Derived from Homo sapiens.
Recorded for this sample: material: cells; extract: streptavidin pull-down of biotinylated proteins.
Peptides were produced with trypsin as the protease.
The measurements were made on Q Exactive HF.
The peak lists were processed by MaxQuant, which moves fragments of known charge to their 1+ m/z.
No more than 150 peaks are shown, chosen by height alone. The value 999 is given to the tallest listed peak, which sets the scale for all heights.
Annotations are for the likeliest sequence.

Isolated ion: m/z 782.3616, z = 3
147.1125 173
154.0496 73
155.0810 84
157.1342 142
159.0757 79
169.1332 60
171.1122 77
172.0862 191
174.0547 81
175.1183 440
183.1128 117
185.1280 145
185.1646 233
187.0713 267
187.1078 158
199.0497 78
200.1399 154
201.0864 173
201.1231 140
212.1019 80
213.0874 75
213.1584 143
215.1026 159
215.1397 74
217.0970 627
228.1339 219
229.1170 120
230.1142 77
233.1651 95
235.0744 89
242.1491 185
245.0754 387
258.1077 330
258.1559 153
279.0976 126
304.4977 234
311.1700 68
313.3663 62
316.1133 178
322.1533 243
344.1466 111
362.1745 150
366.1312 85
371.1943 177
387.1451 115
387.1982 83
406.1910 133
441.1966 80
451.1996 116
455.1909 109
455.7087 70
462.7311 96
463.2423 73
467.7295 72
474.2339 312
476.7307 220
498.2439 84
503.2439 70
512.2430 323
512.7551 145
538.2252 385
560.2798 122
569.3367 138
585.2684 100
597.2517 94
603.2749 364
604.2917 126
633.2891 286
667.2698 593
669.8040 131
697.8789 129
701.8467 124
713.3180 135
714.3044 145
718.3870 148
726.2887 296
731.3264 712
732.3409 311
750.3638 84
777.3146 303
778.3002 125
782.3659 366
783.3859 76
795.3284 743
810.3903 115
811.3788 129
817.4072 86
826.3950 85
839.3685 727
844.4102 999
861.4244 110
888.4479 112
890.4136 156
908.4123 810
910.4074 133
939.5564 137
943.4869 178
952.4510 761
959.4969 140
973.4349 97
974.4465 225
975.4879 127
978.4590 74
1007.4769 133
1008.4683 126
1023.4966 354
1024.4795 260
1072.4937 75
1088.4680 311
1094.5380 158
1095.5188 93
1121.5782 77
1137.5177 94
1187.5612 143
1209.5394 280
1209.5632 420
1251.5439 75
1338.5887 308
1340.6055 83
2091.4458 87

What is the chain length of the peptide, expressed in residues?
A total of 20 residues.

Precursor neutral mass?
2344.063 Da, where the mass equals 3 times (m/z − 1.00728).

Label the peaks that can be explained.
175.1183 y1, 217.0970 y3-H2O^2+, 235.0744 b2, 258.1077 internal AAD, 258.1559 y2-CH4SO, 316.1133 internal ADE, 322.1533 y2, 344.1466 internal DEV, 371.1943 internal QEI, 387.1982 y3-CH4SO, 451.1996 y3, 467.7295 b8-H2O^2+, 476.7307 b8^2+, 503.2439 b9-H2O^2+, 512.2430 b9^2+, 538.2252 y4, 597.2517 b5, 603.2749 y5-CH4SO, 667.2698 y5, 669.8040 b12^2+, 718.3870 internal PHQEIL, 726.2887 b6, 731.3264 y6-CH4SO, 777.3146 y6-H2O, 778.3002 y6-NH3, 782.3659 prec^3+, 795.3284 y6, 810.3903 y14^2+, 811.3788 a7, 839.3685 b7, 844.4102 y7-CH4SO, 890.4136 y7-H2O, 908.4123 y7, 943.4869 y8-CH4SO, 952.4510 b8, 959.4969 b9-CH4SO, 1007.4769 y8, 1023.4966 b9, 1094.5380 b10, 1209.5632 b11, 1251.5439 y10, 1338.5887 b12

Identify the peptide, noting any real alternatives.
SM[+15.9949]PHQEILAADEVLQESEM[+15.9949]R (0.99)

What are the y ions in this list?
y1, y2, y3, y4, y5, y6, y7, y8, y10 and y14.

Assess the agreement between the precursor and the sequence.
The theoretical m/z is 782.3631, which gives an error of -1.9 ppm.

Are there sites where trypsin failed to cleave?
Zero missed sites.